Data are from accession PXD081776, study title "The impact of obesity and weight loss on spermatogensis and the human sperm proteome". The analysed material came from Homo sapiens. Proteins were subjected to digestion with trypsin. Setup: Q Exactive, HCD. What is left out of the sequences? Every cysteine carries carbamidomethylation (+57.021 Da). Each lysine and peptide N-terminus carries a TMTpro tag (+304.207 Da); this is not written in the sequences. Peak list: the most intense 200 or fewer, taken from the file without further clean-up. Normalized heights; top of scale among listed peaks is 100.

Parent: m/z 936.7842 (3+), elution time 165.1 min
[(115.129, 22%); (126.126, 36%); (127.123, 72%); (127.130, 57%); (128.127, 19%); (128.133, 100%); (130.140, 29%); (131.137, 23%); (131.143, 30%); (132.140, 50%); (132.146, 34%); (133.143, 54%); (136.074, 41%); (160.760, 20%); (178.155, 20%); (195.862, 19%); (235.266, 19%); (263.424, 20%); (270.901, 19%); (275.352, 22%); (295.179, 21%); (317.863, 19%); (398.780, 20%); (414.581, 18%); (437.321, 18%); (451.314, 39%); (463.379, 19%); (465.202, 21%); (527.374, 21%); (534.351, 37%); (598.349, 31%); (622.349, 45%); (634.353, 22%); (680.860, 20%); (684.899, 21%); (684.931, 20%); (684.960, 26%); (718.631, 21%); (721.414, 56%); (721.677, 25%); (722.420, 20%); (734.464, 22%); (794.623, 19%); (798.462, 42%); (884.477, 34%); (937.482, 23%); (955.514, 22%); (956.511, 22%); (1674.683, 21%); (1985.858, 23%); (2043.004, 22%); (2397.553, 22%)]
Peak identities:
y1 451.314
y2 598.349
y4 798.462
b3 622.349
b4 721.414
b5 884.477
b6 955.514
y2-CH4SO 534.351
y4-CH4SO 734.464
Imm-Y 136.074
reporter 126.126
reporter 127.123
reporter 127.130
reporter 128.127
reporter 128.133
reporter 130.140
reporter 131.137
reporter 131.143
reporter 132.140
reporter 132.146
reporter 133.143
b4 13C 722.420
b6 13C 956.511
Proposed peptide: GLM[+15.9949]VYANQVAS[+79.9663]DMMVSLM[+15.9949]K - 0.85; another sequence or form - 0.15
Mass error: -11.4 ppm | Cleavages seen: 7 of 18 | From protein: A-kinase anchor protein 4 (AKAP4, Q5JQC9) | Location: 332-350 | Stretches of unproven order: G1-M3, N7-V15, S16-L17